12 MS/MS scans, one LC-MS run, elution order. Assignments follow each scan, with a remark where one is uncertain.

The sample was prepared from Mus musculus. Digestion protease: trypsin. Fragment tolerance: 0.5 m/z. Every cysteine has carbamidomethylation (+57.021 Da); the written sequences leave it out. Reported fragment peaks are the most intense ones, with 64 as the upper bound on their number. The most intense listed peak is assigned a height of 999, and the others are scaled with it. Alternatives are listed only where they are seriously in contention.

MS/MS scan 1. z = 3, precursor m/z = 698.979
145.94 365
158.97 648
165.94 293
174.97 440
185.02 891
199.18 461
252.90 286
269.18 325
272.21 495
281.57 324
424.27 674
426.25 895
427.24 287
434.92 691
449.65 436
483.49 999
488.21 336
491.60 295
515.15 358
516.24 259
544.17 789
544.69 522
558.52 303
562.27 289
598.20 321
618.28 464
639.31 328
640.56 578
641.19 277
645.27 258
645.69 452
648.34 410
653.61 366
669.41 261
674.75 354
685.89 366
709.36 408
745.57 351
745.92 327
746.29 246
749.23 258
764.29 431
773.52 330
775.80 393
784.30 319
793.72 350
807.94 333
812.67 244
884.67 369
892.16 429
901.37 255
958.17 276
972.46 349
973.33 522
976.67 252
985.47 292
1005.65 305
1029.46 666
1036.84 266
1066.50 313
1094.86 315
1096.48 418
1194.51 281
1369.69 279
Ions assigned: none made
Proposed sequence: unidentified

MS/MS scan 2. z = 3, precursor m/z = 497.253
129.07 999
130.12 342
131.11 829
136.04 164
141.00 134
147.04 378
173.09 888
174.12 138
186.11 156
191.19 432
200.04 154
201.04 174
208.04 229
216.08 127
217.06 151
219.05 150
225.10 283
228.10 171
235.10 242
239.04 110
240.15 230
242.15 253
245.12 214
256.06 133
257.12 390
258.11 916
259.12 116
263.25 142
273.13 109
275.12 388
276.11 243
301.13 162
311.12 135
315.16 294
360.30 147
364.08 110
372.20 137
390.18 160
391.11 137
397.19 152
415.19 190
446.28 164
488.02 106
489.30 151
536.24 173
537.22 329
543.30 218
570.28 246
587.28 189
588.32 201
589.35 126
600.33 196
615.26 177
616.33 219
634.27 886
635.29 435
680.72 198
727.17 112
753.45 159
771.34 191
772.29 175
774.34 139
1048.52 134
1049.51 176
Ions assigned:
129.07,y1-H2O
258.11,y6^3 or y2-NH3
634.27,y5
635.29,y5 iso1
257.12,y2-H2O
275.12,y2
147.04,y1
537.22,y4
225.10,b2-NH3
242.15,b2
771.34,y6
136.04,imm. Y
301.13,a3
390.18,y3
360.30,b6^2
311.12,b3-H2O
1048.52,y8
Proposed sequence: IQSINYHPFDQK, probability 90%
Backbone bonds with an ion: 8 of 11

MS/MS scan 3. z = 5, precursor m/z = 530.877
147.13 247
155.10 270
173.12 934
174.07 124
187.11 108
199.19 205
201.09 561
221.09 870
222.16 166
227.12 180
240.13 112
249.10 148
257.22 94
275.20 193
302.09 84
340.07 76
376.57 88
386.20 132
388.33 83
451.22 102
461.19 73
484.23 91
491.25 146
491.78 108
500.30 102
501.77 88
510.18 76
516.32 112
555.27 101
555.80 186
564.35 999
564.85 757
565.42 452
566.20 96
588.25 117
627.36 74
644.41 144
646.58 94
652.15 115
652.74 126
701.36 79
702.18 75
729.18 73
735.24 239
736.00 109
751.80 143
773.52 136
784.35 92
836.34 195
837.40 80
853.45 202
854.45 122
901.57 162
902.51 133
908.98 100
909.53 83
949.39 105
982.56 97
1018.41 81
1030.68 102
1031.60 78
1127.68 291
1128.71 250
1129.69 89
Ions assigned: none made
Proposed sequence: none found

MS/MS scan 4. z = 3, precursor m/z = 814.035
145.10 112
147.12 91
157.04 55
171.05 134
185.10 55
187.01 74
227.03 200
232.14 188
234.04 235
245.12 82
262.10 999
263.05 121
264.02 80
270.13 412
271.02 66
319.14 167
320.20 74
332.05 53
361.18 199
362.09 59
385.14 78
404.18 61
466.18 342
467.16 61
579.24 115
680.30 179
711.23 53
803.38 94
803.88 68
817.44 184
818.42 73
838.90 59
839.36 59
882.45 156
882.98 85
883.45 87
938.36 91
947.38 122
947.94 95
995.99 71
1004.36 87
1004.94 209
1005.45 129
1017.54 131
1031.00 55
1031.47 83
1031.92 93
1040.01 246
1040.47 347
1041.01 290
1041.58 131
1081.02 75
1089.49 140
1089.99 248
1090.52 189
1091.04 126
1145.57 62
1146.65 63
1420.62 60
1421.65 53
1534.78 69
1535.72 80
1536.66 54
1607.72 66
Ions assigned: none made
Proposed sequence: no confident match

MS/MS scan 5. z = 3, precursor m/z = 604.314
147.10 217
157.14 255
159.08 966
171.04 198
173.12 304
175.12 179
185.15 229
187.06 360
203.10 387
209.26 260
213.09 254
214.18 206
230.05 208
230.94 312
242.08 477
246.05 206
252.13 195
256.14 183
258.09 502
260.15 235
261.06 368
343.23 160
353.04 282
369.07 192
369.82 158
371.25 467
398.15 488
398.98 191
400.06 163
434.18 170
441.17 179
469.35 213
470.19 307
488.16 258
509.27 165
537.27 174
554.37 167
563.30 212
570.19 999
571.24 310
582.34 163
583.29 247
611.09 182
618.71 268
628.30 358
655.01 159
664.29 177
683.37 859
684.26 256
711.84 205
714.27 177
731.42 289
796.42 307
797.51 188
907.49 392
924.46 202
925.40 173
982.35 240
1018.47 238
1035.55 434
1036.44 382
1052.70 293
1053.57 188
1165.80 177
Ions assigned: none made
Proposed sequence: none found

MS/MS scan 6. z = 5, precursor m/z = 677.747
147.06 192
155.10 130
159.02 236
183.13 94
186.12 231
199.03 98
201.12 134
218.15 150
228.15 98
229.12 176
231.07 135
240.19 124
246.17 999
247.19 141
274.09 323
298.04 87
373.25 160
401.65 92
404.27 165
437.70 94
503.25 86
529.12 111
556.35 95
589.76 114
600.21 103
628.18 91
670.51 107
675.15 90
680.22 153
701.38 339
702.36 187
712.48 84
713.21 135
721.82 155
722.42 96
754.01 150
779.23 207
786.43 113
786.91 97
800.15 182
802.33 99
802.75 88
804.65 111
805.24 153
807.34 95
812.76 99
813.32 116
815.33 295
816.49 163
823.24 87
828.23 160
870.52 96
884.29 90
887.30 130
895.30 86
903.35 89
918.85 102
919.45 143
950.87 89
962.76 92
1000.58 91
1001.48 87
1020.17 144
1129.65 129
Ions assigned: none made
Proposed sequence: no reliable match

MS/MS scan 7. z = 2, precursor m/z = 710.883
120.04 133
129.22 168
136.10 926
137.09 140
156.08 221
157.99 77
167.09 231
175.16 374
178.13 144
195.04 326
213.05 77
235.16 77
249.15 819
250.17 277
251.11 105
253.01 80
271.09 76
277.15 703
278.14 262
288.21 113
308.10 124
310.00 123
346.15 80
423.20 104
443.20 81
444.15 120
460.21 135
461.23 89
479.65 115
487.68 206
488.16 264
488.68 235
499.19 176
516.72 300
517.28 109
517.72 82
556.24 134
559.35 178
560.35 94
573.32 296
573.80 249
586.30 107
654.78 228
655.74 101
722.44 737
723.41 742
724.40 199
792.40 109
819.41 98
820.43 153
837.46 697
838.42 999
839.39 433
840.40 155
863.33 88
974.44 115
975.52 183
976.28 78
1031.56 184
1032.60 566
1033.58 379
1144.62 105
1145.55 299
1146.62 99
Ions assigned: none made
Proposed sequence: no peptide assigned

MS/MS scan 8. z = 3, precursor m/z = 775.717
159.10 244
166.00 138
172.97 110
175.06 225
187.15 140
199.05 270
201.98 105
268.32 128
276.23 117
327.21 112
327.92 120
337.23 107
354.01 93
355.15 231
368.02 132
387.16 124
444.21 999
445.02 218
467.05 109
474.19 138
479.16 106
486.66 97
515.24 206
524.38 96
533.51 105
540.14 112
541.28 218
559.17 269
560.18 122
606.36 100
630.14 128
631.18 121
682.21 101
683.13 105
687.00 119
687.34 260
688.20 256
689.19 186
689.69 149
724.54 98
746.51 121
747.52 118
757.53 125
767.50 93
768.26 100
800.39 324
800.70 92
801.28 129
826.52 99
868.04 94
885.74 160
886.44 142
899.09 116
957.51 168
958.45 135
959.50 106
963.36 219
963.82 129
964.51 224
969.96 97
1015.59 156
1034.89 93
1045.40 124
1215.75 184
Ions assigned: none made
Proposed sequence: no peptide assigned

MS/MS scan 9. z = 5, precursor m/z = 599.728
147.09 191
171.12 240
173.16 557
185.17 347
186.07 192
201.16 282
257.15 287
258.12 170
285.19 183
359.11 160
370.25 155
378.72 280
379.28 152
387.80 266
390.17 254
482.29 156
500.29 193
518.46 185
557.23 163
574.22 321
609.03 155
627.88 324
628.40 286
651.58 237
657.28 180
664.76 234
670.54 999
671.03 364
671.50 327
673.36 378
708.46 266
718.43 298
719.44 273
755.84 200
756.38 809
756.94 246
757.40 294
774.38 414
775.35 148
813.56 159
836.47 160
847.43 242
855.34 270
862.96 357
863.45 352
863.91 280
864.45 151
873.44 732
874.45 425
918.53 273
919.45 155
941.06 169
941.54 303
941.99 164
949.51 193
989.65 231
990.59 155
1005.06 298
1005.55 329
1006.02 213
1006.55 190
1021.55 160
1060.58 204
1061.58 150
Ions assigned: none made
Proposed sequence: not identified

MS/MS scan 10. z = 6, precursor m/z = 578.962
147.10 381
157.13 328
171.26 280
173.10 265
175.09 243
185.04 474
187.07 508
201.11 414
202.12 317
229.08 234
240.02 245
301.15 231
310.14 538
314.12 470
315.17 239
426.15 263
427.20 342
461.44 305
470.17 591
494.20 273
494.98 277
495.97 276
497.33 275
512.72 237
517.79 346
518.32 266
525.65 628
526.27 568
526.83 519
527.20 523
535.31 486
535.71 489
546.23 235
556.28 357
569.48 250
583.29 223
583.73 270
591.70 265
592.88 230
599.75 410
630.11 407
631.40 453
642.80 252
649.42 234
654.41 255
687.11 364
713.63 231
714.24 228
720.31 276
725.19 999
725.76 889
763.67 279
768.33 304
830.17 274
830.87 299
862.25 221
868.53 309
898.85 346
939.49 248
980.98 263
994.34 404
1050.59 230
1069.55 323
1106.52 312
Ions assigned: none made
Proposed sequence: unidentified

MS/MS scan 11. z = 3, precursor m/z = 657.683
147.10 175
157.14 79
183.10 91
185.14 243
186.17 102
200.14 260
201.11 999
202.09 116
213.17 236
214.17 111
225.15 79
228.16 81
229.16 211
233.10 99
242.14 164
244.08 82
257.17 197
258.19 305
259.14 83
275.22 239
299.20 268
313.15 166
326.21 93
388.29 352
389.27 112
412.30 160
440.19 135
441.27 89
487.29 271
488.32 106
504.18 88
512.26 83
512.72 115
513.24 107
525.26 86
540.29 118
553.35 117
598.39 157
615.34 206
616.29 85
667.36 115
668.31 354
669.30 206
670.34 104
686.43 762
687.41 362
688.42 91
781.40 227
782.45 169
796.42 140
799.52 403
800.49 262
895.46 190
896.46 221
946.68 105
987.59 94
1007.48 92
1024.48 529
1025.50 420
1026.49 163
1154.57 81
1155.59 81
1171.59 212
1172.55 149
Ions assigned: none made
Proposed sequence: unassigned

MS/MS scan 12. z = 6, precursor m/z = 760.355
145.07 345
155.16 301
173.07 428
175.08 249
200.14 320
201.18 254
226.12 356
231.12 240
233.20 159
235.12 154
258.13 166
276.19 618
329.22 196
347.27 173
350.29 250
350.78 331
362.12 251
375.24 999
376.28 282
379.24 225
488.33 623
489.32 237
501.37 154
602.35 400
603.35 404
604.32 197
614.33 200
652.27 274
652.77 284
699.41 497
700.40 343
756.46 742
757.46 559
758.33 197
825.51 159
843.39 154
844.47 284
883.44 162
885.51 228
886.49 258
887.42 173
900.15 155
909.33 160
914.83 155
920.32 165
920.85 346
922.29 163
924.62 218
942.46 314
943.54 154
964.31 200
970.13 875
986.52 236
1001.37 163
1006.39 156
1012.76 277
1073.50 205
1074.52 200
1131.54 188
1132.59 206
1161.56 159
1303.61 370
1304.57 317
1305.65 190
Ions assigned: none made
Proposed sequence: unknown